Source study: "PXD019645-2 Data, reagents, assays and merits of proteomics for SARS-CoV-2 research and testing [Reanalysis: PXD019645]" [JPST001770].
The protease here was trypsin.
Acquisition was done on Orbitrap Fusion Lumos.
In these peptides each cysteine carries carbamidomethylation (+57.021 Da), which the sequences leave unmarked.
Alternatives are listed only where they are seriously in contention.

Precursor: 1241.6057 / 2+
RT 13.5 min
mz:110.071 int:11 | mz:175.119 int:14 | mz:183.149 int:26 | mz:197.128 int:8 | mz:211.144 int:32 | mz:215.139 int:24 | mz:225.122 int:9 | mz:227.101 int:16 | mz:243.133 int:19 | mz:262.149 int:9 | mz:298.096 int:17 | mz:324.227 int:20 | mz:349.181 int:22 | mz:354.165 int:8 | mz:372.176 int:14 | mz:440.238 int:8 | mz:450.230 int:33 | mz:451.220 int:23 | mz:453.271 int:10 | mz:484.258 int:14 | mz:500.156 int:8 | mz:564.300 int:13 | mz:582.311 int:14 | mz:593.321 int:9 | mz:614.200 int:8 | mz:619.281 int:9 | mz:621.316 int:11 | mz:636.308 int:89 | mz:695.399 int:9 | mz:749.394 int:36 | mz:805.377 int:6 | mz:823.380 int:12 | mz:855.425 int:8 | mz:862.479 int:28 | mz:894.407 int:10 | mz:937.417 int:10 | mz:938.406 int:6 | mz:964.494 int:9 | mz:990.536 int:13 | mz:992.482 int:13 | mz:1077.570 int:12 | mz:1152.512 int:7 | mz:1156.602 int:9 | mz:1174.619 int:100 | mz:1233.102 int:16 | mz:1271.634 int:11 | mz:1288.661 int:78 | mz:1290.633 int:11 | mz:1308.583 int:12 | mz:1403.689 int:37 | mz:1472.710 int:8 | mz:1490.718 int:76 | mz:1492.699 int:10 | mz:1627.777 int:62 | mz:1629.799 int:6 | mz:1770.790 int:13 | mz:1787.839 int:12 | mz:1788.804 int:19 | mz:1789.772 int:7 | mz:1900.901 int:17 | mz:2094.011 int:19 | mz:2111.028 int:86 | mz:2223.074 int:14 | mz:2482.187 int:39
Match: ELEPLLCHSDNPSQLIWTSSR, secure
Mods: only the fixed ones
Molecular formula: C107H168N30O36S
Intensity explained: 89%
Bonds covered: 18 of 20
Observed mass: 2481.197 Da
Order taken from the database: E1-L2, P4-L5
Peak identities:
Imm-H 110.07
y1+ 175.12
internal PL-CO 183.15
internal PL 211.14
a2+ 215.14
b2-H2O+ 225.12
internal EP 227.10
b2+ 243.13
y2+ 262.15
internal CH 298.10
internal PLL 324.23
y3+ 349.18
b3-H2O+ 354.17
b3+ 372.18
y4+ 450.23
b4-H2O+ 451.22
internal LEPL 453.27
internal PLLC 484.26
internal CHSD 500.16
b5-H2O+ 564.30
b5+ 582.31
y5-NH3+ 619.28
internal PLLCH 621.32
y5+ 636.31
b6+ 695.40
y6+ 749.39
b7+ 855.43
y7+ 862.48
y15++ 894.41
a8+ 964.49
y8+ 990.54
b8+ 992.48
y9+ 1077.57
y10-H2O+ 1156.60
y10+ 1174.62
parent-NH3++ 1233.10
y11-NH3+ 1271.63
y11+ 1288.66
b11+ 1308.58
y12+ 1403.69
y13-H2O+ 1472.71
y13+ 1490.72
y14+ 1627.78
y15-NH3+ 1770.79
y16+ 1900.90
y18-NH3+ 2094.01
y18+ 2111.03
parent+ 2482.19